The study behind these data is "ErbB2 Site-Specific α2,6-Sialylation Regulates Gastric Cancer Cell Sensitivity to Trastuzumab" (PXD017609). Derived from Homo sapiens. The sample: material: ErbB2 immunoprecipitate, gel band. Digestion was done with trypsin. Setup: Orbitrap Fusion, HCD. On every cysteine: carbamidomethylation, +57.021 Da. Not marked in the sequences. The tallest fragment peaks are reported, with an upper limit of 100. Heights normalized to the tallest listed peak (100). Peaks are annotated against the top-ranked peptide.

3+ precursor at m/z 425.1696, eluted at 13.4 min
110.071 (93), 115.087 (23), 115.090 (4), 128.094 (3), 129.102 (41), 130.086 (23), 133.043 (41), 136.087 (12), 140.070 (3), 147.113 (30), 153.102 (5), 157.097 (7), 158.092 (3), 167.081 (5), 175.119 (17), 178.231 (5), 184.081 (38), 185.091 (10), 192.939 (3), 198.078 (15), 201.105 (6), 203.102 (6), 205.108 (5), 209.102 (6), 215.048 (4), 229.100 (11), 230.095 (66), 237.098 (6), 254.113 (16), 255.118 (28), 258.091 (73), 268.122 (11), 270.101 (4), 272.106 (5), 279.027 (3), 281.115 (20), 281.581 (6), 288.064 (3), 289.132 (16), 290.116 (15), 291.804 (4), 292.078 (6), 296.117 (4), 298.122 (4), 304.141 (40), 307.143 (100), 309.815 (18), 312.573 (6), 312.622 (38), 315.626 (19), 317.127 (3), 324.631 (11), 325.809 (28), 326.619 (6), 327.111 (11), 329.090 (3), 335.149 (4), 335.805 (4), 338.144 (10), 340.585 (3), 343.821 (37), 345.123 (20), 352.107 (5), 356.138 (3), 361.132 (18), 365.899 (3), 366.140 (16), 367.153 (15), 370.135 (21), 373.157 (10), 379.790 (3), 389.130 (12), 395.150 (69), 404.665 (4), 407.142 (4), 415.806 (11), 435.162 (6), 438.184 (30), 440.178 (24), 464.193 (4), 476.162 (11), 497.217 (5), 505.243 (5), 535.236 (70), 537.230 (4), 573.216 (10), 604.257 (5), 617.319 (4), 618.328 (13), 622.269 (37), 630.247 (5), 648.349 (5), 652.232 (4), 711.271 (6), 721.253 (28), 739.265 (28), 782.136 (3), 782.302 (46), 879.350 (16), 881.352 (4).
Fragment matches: 147.113 (y1 +K); 307.143 (y2 +C); 438.184 (y3 +M); 535.236 (y4 +P); 268.122 (y4 2+); 622.269 (y5 +S); 782.302 (y6 +C); 879.350 (y7 +P); 440.178 (y7 2+); 258.091 (b2 +(+26)-AC); 395.150 (b3 +H); 198.078 (b3 2+); 652.232 (b5 +PC); 326.619 (b5 2+); 739.265 (b6 +S); 370.135 (b6 2+); 129.102 (y1-H2O); 130.086 (y1-NH3); 289.132 (y2-H2O); 290.116 (y2-NH3); 604.257 (y5-H2O); 721.253 (b6-H2O); 361.132 (b6-H2O 2+); 230.095 (a2); 367.153 (a3); 711.271 (a6); 157.097 (int SP-CO); 167.081 (int SP-H2O); 185.091 (int SP); 201.105 (int PM-CO); 229.100 (int PM); 292.078 (int MC); 327.111 (int PCS-H2O); 345.123 (int PCS); 389.130 (int PMC); 476.162 (int CSPM); 573.216 (int PCSPM); 110.071 (imm. H); 133.043 (imm. C(cam))
Putative peptide: (+26)-ACHPCSPMCK (confidence 0.85)
Modified residues: an acetaldehyde adduct on the N-terminus
Theoretical neutral mass: 1272.4872 Da
Precursor error: -0.2 ppm
Protein match: Receptor tyrosine-protein kinase erbB-2 (ERBB2, P04626)
Observed mass: 1272.487 Da
Order taken from the database: A1-C2